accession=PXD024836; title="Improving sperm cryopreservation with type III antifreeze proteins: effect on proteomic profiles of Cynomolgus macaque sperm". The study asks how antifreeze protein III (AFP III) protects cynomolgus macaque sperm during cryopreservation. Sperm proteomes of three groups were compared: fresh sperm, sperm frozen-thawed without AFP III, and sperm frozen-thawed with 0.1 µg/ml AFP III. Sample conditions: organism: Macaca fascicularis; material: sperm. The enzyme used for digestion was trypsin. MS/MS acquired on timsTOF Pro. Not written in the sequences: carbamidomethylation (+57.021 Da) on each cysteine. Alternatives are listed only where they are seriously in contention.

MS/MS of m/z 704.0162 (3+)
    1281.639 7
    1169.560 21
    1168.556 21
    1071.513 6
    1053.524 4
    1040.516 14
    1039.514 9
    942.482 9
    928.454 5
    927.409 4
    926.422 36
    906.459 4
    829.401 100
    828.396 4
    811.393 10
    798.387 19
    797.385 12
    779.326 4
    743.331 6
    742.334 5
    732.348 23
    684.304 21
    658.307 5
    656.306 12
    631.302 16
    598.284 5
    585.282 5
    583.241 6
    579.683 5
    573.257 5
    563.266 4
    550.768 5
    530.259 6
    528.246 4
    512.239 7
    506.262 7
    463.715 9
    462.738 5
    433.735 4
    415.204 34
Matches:
#1 FDGNHLLEIEIPTTYYGK 50%
#2 FDGNHLLEIELPTTYYGK 50%
I/L variants: identical fragment masses.
Precursor neutral mass: 2109.027 Da
Labelled peaks, assuming the first:
m/z 530.259: y4
m/z 631.302: y5
m/z 732.348: y6
m/z 829.401: y7
m/z 415.204: y7 2+
m/z 942.482: y8
m/z 1071.513: y9
m/z 684.304: b6
m/z 797.385: b7
m/z 926.422: b8
m/z 463.715: b8 2+
m/z 1039.514: b9
m/z 1168.556: b10
m/z 1281.639: b11
m/z 811.393: y7-H2O
m/z 462.738: y8-H2O 2+
m/z 1053.524: y9-H2O
m/z 656.306: a6
m/z 1169.560: b10 isotope